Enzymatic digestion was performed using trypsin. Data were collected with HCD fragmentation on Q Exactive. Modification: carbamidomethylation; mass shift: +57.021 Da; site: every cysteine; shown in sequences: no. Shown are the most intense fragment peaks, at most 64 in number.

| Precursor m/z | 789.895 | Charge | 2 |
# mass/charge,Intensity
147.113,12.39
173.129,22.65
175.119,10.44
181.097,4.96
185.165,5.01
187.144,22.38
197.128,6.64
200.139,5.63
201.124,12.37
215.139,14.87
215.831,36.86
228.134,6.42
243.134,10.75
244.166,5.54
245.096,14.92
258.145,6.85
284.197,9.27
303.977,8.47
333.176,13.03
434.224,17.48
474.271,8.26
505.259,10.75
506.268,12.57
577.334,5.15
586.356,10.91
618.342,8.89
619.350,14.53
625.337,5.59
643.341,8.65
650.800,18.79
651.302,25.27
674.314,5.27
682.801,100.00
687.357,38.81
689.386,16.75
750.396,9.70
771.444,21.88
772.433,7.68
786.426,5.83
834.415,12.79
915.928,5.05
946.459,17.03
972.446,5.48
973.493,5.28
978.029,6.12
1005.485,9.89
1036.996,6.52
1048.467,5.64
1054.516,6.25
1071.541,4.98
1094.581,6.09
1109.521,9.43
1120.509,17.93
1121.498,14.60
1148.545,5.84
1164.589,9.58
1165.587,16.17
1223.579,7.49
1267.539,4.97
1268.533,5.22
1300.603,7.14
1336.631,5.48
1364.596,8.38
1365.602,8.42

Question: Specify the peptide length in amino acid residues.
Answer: Residues: 13.

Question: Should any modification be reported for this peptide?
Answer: The answer is no.

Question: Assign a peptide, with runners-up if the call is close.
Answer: LELNYCVPMGVQR
Est. probability: 0.99

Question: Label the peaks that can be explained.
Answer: 175.12 y1+, 215.14 a2+, 243.13 b2+, 687.36 y6+, 786.43 y7+, 946.46 y8+, 972.45 b8-NH3+, 1109.52 y9+, 1120.51 b9+, 1223.58 y10+, 1336.63 y11+

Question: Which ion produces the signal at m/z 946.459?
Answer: The signal at m/z 946.459 corresponds to y8+, namely the last 8 residues (CVPMGVQR), charge 1+.

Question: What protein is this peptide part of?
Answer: Sorting and assembly machinery component 50 homolog (SAMM50, Q2HJ55), residues 440 to 452.

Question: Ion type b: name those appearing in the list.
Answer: b2 and b9.